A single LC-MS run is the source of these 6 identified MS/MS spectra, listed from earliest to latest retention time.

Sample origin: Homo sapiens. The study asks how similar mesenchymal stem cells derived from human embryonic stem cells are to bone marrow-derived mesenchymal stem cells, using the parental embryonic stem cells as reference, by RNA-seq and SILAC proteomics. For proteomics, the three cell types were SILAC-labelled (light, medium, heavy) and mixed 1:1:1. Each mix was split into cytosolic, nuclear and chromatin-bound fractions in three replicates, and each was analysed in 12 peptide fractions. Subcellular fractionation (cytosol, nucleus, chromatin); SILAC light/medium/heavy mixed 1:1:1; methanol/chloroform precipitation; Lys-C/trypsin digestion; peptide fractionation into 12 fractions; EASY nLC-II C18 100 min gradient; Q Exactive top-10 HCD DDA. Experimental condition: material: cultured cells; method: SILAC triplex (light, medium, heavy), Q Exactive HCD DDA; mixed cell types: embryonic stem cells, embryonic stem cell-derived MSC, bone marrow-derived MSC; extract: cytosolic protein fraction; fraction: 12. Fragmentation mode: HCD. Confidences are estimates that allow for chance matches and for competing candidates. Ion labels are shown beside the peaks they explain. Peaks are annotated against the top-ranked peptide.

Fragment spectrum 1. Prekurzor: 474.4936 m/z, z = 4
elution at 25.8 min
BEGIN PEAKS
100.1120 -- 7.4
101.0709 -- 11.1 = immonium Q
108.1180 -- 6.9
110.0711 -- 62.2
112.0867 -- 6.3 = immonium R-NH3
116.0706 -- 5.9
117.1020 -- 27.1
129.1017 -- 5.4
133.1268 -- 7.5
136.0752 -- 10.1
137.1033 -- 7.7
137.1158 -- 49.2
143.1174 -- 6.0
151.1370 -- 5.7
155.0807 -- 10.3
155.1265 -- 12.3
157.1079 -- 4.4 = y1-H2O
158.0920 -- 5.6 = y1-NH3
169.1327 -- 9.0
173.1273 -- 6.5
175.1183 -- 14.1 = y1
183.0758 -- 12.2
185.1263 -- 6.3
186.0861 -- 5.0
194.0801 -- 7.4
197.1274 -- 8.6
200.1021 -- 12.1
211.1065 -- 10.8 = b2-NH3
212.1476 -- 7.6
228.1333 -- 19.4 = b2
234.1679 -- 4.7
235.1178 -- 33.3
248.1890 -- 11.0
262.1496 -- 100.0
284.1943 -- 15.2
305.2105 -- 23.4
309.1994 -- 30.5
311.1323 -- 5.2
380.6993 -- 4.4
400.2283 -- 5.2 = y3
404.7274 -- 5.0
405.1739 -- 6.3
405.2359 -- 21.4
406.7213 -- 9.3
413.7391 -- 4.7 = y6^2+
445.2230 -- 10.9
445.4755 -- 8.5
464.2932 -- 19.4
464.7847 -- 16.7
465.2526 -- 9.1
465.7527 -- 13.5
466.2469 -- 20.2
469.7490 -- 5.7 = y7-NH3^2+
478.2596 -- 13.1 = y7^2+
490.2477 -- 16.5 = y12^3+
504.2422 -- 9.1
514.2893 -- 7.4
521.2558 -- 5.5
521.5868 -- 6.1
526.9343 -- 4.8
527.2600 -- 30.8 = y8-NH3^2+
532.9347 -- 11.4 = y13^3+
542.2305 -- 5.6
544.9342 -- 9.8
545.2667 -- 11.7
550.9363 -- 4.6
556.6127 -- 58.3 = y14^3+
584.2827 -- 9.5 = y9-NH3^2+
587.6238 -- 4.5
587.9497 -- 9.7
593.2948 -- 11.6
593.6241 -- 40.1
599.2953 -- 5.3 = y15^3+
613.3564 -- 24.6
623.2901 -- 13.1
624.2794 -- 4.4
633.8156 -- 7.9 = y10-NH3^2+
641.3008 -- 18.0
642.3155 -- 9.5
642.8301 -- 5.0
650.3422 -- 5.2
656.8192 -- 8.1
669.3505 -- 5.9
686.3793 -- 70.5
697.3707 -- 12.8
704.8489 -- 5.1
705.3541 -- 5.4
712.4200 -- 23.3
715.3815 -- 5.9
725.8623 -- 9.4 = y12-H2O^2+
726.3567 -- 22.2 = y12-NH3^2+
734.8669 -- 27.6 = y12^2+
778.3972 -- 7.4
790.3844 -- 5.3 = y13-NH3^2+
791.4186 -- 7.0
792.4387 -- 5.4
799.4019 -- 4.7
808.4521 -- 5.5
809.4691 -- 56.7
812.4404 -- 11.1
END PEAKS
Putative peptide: VQAQGQVNDENRRPQR - confident, 99%
Modified residues: none
Taxon: Homo sapiens
Residues whose order the peaks leave open: G5-D9, N11-R13, P14-Q15

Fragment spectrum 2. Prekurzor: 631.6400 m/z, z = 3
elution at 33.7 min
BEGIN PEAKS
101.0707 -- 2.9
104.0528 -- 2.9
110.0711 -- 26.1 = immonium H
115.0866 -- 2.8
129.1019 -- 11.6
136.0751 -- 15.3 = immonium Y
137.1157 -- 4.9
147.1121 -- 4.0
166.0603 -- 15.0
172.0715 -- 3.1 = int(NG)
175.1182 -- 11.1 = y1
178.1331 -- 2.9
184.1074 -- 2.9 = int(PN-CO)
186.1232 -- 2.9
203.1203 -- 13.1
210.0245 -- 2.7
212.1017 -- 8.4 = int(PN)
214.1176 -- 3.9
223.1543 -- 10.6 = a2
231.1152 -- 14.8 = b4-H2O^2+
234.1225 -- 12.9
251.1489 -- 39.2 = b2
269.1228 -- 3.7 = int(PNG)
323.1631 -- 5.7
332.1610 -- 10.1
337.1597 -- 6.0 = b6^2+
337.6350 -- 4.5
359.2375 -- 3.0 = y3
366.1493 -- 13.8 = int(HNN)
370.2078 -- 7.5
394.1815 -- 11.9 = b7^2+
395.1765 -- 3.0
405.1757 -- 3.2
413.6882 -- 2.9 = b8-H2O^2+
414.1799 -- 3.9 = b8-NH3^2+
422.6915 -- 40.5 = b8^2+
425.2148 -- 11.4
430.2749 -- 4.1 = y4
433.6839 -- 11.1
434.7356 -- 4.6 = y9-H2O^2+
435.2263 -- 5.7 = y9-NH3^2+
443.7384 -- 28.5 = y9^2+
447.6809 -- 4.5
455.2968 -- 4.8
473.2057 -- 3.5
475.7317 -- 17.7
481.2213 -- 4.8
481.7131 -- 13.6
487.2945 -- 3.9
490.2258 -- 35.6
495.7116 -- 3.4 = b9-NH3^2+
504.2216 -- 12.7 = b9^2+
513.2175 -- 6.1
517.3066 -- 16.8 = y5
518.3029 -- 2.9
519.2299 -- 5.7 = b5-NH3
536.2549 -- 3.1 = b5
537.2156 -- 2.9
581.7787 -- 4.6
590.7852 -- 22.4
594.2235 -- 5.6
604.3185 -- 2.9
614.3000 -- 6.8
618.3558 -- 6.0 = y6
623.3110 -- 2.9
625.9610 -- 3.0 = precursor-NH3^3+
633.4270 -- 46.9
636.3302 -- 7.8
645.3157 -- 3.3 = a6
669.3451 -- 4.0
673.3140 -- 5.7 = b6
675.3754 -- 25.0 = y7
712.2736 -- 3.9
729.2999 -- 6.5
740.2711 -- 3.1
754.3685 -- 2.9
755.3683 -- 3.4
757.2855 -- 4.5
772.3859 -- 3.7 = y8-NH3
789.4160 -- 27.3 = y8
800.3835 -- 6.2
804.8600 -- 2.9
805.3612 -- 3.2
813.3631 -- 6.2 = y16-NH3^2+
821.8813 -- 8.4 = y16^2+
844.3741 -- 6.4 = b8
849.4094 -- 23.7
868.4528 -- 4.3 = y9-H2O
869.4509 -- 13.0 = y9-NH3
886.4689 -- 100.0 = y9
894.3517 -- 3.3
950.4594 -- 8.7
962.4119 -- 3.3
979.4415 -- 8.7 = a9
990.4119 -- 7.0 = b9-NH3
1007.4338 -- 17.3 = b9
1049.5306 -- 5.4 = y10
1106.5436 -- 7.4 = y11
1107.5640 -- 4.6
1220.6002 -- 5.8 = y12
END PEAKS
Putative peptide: LHNNGHNGYPNGTSAALR - confident, 99%
Modified residues: none
Taxon: Homo sapiens
Residues whose order the peaks leave open: L1-H2, N3-G5, A16-L17

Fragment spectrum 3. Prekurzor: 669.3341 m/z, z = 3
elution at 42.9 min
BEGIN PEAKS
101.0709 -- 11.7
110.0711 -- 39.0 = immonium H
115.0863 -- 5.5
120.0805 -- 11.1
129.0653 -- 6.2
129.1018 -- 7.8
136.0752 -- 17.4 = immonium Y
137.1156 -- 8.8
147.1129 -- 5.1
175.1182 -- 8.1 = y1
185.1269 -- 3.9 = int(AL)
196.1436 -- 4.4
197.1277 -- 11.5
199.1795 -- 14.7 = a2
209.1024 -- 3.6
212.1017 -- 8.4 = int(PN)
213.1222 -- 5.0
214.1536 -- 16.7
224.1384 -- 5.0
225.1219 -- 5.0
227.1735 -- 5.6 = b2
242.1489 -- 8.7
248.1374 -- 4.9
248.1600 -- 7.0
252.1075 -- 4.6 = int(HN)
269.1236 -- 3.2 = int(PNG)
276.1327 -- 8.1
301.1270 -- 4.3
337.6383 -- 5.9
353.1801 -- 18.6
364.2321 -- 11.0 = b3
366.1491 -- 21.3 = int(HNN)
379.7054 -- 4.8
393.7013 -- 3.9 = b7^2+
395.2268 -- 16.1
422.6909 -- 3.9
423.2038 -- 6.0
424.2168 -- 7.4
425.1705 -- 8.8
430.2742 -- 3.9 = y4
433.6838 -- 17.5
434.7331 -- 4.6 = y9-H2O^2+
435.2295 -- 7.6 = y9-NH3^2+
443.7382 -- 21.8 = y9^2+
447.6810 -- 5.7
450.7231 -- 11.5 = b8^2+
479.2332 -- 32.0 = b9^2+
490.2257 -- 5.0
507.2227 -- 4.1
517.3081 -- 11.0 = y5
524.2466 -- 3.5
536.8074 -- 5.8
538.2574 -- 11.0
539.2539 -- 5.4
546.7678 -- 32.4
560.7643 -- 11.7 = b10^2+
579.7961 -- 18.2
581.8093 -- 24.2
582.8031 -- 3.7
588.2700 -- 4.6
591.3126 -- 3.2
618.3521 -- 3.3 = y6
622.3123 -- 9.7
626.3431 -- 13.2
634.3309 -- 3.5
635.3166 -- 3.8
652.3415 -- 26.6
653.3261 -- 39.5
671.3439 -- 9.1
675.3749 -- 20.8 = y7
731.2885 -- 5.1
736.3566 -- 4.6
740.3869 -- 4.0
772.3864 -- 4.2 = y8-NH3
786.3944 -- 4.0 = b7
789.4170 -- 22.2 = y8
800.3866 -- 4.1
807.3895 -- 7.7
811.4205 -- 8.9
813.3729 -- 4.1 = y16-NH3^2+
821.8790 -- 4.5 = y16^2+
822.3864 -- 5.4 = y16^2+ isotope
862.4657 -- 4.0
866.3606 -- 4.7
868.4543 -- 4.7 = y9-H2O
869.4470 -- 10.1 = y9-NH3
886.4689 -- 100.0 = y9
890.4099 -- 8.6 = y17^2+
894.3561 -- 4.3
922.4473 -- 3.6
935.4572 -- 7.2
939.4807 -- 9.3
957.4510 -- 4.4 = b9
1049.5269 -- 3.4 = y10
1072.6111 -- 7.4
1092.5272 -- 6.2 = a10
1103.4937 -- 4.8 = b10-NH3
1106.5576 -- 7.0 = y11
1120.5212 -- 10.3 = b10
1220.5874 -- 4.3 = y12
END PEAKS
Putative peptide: LLHNNGHNGYPNGTSAALR - confident, 99%
Modified residues: none
Taxon: Homo sapiens
Residues whose order the peaks leave open: N4-H7, A16-L18

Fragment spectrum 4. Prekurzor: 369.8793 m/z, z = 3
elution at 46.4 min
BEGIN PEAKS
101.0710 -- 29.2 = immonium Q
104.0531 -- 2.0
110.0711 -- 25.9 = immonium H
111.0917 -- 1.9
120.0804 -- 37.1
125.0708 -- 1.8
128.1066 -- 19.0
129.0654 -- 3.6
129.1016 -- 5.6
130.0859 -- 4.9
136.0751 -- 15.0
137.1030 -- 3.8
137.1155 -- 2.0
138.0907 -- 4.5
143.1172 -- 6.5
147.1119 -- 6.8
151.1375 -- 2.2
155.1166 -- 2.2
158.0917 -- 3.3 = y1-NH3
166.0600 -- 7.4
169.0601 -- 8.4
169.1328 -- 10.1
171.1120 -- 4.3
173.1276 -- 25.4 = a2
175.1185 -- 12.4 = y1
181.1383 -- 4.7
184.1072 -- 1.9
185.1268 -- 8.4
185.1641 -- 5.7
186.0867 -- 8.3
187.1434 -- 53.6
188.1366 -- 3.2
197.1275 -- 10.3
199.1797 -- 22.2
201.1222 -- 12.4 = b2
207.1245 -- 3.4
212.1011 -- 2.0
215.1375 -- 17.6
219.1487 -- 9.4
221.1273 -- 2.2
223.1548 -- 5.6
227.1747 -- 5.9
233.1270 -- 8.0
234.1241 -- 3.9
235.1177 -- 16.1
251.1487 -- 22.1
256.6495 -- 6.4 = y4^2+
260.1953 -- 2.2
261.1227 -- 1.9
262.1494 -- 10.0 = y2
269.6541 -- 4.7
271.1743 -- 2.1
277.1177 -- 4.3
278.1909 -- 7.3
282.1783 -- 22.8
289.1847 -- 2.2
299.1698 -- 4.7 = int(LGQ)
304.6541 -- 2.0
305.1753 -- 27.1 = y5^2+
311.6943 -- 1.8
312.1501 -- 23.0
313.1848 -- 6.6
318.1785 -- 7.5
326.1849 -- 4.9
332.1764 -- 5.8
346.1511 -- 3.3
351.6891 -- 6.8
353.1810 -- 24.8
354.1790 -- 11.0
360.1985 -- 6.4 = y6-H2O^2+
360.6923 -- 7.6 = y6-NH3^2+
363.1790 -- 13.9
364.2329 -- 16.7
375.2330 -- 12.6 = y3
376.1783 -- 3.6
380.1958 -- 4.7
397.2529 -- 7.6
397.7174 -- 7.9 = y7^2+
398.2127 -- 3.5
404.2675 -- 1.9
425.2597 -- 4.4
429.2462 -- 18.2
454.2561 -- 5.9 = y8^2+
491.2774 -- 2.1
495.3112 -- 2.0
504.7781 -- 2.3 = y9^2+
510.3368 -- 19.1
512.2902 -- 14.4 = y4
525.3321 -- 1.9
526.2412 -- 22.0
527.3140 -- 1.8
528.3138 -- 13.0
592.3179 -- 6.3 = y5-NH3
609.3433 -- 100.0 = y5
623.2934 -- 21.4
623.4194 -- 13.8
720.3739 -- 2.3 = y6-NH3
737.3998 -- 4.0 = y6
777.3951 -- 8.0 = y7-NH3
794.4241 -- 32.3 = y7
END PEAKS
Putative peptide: VTLGQPHLSR - confident, 99%
Modified residues: none
Residues whose order the peaks leave open: none

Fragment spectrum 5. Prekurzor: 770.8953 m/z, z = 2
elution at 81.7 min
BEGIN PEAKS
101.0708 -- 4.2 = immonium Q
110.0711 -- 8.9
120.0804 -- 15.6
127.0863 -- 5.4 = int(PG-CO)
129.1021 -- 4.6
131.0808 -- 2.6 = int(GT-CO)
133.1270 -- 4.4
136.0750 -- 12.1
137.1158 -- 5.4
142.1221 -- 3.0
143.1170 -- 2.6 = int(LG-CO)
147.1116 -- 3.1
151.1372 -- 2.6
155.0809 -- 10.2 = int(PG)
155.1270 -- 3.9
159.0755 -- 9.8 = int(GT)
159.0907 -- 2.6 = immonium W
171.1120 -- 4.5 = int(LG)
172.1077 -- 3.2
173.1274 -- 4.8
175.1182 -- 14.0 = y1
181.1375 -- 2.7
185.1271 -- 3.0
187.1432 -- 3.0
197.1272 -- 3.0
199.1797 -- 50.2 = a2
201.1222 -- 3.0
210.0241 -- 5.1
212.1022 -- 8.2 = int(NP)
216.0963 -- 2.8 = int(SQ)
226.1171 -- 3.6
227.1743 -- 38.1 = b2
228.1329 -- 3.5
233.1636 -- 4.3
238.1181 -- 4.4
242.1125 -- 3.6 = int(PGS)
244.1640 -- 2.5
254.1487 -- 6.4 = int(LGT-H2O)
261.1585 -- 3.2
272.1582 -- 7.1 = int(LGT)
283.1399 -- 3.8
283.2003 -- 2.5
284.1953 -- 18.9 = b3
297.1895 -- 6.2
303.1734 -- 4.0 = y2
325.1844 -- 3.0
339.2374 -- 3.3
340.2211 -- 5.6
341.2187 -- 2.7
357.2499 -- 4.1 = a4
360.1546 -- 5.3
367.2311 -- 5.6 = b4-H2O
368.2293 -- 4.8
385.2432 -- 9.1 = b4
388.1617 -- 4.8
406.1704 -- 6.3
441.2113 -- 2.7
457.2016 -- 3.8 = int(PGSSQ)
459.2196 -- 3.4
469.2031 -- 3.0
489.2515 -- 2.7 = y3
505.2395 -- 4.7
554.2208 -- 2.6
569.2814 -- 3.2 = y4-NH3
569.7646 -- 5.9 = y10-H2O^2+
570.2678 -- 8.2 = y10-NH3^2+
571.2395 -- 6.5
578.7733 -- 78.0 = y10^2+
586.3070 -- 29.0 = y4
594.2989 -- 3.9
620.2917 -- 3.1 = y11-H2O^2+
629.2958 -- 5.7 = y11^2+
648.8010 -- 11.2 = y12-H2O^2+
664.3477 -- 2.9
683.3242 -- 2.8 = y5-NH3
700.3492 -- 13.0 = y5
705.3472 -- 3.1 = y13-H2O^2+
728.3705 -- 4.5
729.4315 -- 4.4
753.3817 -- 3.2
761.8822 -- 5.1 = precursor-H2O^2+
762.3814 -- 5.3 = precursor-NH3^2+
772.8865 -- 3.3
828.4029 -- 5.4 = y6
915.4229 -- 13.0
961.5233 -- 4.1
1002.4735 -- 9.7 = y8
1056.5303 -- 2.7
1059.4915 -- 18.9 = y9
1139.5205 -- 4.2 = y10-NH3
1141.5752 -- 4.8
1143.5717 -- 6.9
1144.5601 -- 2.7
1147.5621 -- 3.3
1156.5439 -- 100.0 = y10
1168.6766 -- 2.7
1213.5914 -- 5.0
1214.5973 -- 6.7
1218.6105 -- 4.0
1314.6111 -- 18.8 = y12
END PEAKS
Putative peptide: LLGTPGSSQNPWQR - confident, 99%
Modified residues: none
Taxon: Homo sapiens
Residues whose order the peaks leave open: none

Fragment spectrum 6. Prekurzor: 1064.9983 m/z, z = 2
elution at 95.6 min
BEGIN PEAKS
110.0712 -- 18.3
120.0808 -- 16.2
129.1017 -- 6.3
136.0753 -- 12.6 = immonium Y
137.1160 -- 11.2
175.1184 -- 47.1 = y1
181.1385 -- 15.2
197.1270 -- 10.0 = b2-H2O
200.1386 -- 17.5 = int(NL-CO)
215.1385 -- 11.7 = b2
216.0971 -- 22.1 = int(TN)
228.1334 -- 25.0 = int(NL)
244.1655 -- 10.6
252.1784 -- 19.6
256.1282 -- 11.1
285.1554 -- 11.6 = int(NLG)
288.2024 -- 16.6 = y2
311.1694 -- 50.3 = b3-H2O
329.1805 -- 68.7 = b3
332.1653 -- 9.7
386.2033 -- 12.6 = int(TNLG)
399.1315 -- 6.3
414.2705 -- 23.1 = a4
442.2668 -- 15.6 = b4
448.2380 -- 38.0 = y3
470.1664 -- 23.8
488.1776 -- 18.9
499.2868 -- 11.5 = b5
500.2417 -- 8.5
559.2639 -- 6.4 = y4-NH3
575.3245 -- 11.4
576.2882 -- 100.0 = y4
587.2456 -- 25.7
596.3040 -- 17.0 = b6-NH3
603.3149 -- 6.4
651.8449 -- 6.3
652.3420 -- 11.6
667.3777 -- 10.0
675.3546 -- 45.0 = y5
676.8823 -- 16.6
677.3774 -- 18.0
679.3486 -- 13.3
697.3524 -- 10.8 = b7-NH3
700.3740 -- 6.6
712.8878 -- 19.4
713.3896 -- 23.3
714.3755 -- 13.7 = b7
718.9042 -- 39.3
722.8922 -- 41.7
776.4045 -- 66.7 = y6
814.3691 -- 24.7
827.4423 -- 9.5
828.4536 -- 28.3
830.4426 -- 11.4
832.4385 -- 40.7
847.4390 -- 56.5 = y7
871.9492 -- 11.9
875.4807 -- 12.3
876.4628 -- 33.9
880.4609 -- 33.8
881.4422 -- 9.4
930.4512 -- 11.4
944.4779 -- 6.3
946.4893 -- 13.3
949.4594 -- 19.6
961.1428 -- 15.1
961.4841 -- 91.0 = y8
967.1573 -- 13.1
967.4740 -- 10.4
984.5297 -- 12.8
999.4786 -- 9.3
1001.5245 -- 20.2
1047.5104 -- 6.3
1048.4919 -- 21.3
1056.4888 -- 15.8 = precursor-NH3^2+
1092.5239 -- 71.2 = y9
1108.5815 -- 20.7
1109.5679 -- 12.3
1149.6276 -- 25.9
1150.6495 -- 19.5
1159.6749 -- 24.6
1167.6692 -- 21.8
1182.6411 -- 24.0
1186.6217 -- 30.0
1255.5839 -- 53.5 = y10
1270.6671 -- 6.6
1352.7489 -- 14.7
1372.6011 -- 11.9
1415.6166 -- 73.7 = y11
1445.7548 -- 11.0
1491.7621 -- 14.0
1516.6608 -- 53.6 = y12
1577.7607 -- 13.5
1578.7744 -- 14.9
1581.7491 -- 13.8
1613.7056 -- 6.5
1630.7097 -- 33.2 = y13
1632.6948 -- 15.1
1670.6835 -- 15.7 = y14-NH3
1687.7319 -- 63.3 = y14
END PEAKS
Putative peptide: LTNLGNTC(+57.02)YMNATVQC(+57.02)IR - confident, 99%
Modified residues: carbamidomethylation on C8 and carbamidomethylation on C16
Taxon: Homo sapiens
Residues whose order the peaks leave open: L1-T2